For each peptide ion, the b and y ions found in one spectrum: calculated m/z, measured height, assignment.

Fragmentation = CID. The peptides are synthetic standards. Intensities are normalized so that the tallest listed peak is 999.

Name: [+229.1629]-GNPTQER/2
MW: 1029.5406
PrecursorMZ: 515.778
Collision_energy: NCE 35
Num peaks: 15
175.12 370 y(1)
267.14 10 y(4)++
287.19 170 b(1)
304.16 120 y(2)
315.66 10 y(5)++
372.69 10 y(6)++
401.23 390 b(2)
432.22 80 y(3)
498.29 999 b(3)
533.27 30 y(4)
599.34 400 b(4)
630.32 370 y(5)
727.39 380 b(5)
744.36 90 y(6)
856.44 599 b(6)

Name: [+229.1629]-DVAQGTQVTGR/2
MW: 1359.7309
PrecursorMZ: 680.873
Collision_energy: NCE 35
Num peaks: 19
232.14 30 y(2)
333.19 90 y(3)
345.20 999 b(1)
432.26 90 y(4)
444.27 509 b(2)
515.30 659 b(3)
560.32 80 y(5)
643.36 639 b(4)
661.36 100 y(6)
700.38 220 b(5)
718.38 559 y(7)
801.43 220 b(6)
846.44 340 y(8)
917.48 879 y(9)
929.49 450 b(7)
1016.55 819 y(10)
1028.56 350 b(8)
1129.61 100 b(9)
1186.63 160 b(10)

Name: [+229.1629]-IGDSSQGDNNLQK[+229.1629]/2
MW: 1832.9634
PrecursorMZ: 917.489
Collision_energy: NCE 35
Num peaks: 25
343.25 100 b(1)
376.28 190 y(1)
400.28 50 b(2)
504.33 150 y(2)
515.30 999 b(3)
602.33 80 b(4)
616.83 10 y(9)++
617.42 110 y(3)
689.37 80 b(5)
731.46 90 y(4)
817.43 140 b(6)
845.50 799 y(5)
874.45 60 b(7)
960.53 50 y(6)
989.47 809 b(8)
1017.55 210 y(7)
1103.52 60 b(9)
1145.61 60 y(8)
1217.56 110 b(10)
1232.64 100 y(9)
1319.68 919 y(10)
1330.64 120 b(11)
1434.70 30 y(11)
1458.70 190 b(12)
1491.72 190 y(12)

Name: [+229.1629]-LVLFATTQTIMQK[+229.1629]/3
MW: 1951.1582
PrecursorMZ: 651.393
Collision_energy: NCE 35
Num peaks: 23
318.19 42 y(3)++
343.25 42 b(1)
374.73 69 y(4)++
376.28 569 y(1)
425.26 28 y(5)++
489.29 28 y(6)++
504.33 472 y(2)
555.41 97 b(3)
590.33 55 y(8)++
625.85 125 y(9)++
635.37 999 y(3)
702.48 97 b(4)
748.46 153 y(4)
773.51 139 b(5)
805.46 14 y(12)++
849.51 111 y(5)
874.56 139 b(6)
975.61 83 b(7)
977.57 42 y(6)
1078.61 28 y(7)
1103.67 28 b(8)
1204.71 28 b(9)
1317.80 14 b(10)

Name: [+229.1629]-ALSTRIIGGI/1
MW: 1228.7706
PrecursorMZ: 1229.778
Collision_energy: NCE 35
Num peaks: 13
414.29 154 b(2)
472.31 15 y(5)
501.32 215 b(3)
602.37 184 b(4)
628.41 138 y(6)
729.46 169 y(7)
758.47 722 b(5)
816.49 246 y(8)
871.56 246 b(6)
929.58 138 y(9)
984.64 292 b(7)
1041.66 184 b(8)
1098.68 999 b(9)

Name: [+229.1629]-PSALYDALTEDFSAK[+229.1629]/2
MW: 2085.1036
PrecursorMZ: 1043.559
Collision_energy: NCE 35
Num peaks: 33
376.28 160 y(1)
414.26 80 b(2)
447.31 70 y(2)
485.29 170 b(3)
534.34 80 y(3)
570.31 40 y(8)++
598.38 210 b(4)
605.83 10 y(9)++
663.34 30 y(10)++
681.41 509 y(4)
744.87 20 y(11)++
761.44 160 b(5)
796.44 170 y(5)
801.42 20 y(12)++
876.47 999 b(6)
880.45 40 y(14)++
925.48 120 y(6)
947.50 270 b(7)
1026.53 210 y(7)
1060.59 150 b(8)
1139.61 160 y(8)
1161.64 70 b(9)
1210.65 669 y(9)
1290.68 80 b(10)
1325.68 210 y(10)
1405.70 360 b(11)
1488.74 190 y(11)
1552.77 50 b(12)
1601.83 80 y(12)
1639.81 40 b(13)
1672.86 40 y(13)
1710.84 50 b(14)
1759.90 20 y(14)

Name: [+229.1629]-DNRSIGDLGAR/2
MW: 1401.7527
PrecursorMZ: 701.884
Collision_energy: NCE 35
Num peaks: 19
303.18 20 y(3)
345.20 90 b(1)
394.72 120 y(8)++
416.26 939 y(4)
459.24 20 b(2)
494.26 70 b(7)++
529.79 999 y(10)++
531.29 40 y(5)
579.31 30 b(9)++
588.31 30 y(6)
614.83 60 b(10)++
615.34 100 b(3)
788.43 80 y(8)
815.46 20 b(5)
872.48 10 b(6)
987.51 869 b(7)
1058.57 50 y(10)
1157.61 10 b(9)
1228.65 50 b(10)

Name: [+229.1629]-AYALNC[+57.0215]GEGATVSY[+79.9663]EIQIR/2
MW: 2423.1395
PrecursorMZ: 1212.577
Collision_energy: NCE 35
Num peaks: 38
416.26 90 y(3)
464.27 260 b(2)
529.35 200 y(4)
535.31 410 b(3)
594.79 30 y(9)++
630.31 30 y(10)++
648.39 440 b(4)
658.39 130 y(5)
723.34 40 y(12)++
751.85 20 y(13)++
762.43 390 b(5)
831.86 70 y(14)++
888.88 120 y(15)++
901.42 190 y(6)
922.47 260 b(6)
945.43 190 y(16)++
979.49 240 b(7)
980.95 180 y(17)++
988.45 509 y(7)
1062.48 140 y(18)++
1087.52 380 y(8)
1108.53 999 b(8)
1165.55 849 b(9)
1188.57 519 y(9)
1236.59 420 b(10)
1259.60 160 y(10)
1316.62 699 y(11)
1337.64 270 b(11)
1436.70 170 b(12)
1445.67 100 y(12)
1502.69 230 y(13)
1523.74 80 b(13)
1662.72 120 y(14)
1766.77 40 b(14)
1776.76 210 y(15)
1889.85 90 y(16)
1895.81 70 b(15)
1960.88 50 y(17)

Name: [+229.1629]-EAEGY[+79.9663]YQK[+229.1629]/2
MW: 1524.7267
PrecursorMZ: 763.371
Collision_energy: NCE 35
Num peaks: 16
359.21 579 b(1)
376.28 470 y(1)
430.25 400 b(2)
455.72 20 y(4)++
484.23 30 y(5)++
504.33 160 y(2)
559.29 849 b(3)
616.31 290 b(4)
667.40 330 y(3)
859.34 210 b(5)
910.43 90 y(4)
967.45 999 y(5)
1022.41 170 b(6)
1096.49 40 y(6)
1150.47 450 b(7)
1167.53 639 y(7)

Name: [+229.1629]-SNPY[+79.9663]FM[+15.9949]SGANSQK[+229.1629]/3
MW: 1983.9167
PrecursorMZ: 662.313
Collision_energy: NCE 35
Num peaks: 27
296.19 36 y(3)++
317.20 73 b(1)
353.21 145 y(4)++
376.28 999 y(1)
388.73 73 y(5)++
417.24 73 y(6)++
431.25 182 b(2)
460.75 164 y(7)++
504.33 818 y(2)
528.30 182 b(3)
534.27 236 y(8)++
591.37 654 y(3)
607.81 618 y(9)++
705.41 472 y(4)
729.32 73 y(10)++
771.33 200 b(4)
776.45 109 y(5)
777.85 91 y(11)++
833.47 127 y(6)
834.87 73 y(12)++
918.40 236 b(5)
920.50 91 y(7)
1065.43 309 b(6)
1067.54 55 y(8)
1152.46 127 b(7)
1209.48 91 b(8)
1280.52 182 b(9)

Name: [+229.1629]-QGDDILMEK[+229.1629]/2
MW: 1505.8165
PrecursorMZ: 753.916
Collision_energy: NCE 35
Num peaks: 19
358.23 150 b(1)
376.28 420 y(1)
415.25 60 b(2)
431.77 30 y(5)++
505.32 210 y(2)
530.28 719 b(3)
546.79 10 y(7)++
575.30 10 y(8)++
636.36 290 y(3)
645.30 999 b(4)
749.44 30 y(4)
758.39 80 b(5)
862.53 659 y(5)
871.47 230 b(6)
977.55 609 y(6)
1002.51 130 b(7)
1092.58 40 y(7)
1131.56 290 b(8)
1149.60 270 y(8)

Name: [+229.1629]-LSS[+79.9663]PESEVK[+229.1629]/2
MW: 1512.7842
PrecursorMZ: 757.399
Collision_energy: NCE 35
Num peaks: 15
343.25 80 b(1)
376.28 100 y(1)
430.29 50 b(2)
475.34 110 y(2)
586.28 20 y(8)++
597.28 20 b(3)
604.39 40 y(3)
691.42 150 y(4)
694.34 190 b(4)
823.38 70 b(5)
917.51 999 y(6)
1039.45 30 b(7)
1084.51 20 y(7)
1138.52 60 b(8)
1171.54 30 y(8)

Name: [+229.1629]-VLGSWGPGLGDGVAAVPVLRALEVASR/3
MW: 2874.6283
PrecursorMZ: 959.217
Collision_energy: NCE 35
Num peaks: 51
329.24 50 b(1)
432.26 70 y(4)
442.32 50 b(2)
499.34 40 b(3)
557.34 10 y(10)++
561.30 10 y(5)
586.38 80 b(4)
605.87 40 y(11)++
655.40 20 y(12)++
674.38 20 y(6)
690.92 20 y(13)++
726.44 40 y(14)++
745.42 50 y(7)
772.46 80 b(5)
775.97 30 y(15)++
804.48 999 y(16)++
829.48 120 b(6)
862.00 30 y(17)++
890.51 60 y(18)++
901.52 20 y(8)
926.53 120 b(7)
947.05 60 y(19)++
975.56 20 y(20)++
983.55 50 b(8)
1024.09 150 y(21)++
1052.60 260 y(22)++
1066.11 20 b(20)++
1096.64 70 b(9)
1101.63 20 b(21)++
1113.67 30 y(10)
1145.64 120 y(23)++
1153.66 30 b(10)
1158.18 20 b(22)++
1189.15 90 y(24)++
1210.73 30 y(11)
1217.66 240 y(25)++
1222.70 90 b(23)++
1268.68 280 b(11)
1272.23 10 b(24)++
1274.21 390 y(26)++
1307.75 30 b(25)++
1309.80 10 y(12)
1325.71 20 b(12)
1351.27 50 b(26)++
1424.77 10 b(13)
1451.87 10 y(14)
1495.81 10 b(14)
1566.85 20 b(15)
1607.96 30 y(16)
1665.92 30 b(16)
1762.97 10 b(17)

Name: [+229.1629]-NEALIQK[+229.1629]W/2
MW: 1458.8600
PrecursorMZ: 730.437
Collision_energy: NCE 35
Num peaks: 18
344.21 120 b(1)
402.25 10 y(4)++
458.79 30 y(5)++
473.26 170 b(2)
494.31 10 y(6)++
544.29 260 b(3)
558.83 50 y(7)++
562.36 170 y(2)
628.39 999 b(7)++
657.38 320 b(4)
690.41 270 y(3)
770.46 160 b(5)
803.50 160 y(4)
898.52 140 b(6)
916.58 150 y(5)
987.62 180 y(6)
1116.66 70 y(7)
1255.78 10 b(7)